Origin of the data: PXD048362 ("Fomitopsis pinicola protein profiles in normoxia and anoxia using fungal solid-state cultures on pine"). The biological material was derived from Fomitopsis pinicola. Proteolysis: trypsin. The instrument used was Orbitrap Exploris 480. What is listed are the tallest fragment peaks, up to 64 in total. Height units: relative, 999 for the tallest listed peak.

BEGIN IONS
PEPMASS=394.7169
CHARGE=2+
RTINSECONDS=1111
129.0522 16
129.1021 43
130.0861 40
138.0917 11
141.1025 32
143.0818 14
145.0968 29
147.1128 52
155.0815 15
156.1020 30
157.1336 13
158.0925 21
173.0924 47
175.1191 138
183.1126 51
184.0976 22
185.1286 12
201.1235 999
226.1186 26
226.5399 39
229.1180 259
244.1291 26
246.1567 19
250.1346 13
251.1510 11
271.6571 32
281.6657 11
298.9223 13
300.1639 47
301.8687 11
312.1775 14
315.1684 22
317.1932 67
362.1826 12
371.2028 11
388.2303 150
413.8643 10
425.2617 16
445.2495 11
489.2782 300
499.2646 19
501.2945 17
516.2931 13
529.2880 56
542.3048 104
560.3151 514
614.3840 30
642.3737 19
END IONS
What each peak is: 175.1191 -> y1; 246.1567 -> y2; 317.1932 -> y3; 388.2303 -> y4; 489.2782 -> y5; 560.3151 -> y6; 229.1180 -> b2; 158.0925 -> y1-NH3; 300.1639 -> y3-NH3; 371.2028 -> y4-NH3; 542.3048 -> y6-H2O; 271.6571 -> y6-H2O^2; 201.1235 -> a2; 143.0818 -> int. AA; 145.0968 -> int. AT-CO; 155.0815 -> int. AT-H2O; 157.1336 -> int. LA-CO; 173.0924 -> int. AT; 185.1286 -> int. LA; 226.1186 -> int. ATA-H2O; 244.1291 -> int. ATA; 315.1684 -> int. ATAA
First choice: DLATAAAR
How sure: 99%
Alternatives: none in contention
Modifications: none; Chemical formula: C32H57N11O12; Share of listed intensity explained: 82%; Backbone bonds with an ion: 6 of 7; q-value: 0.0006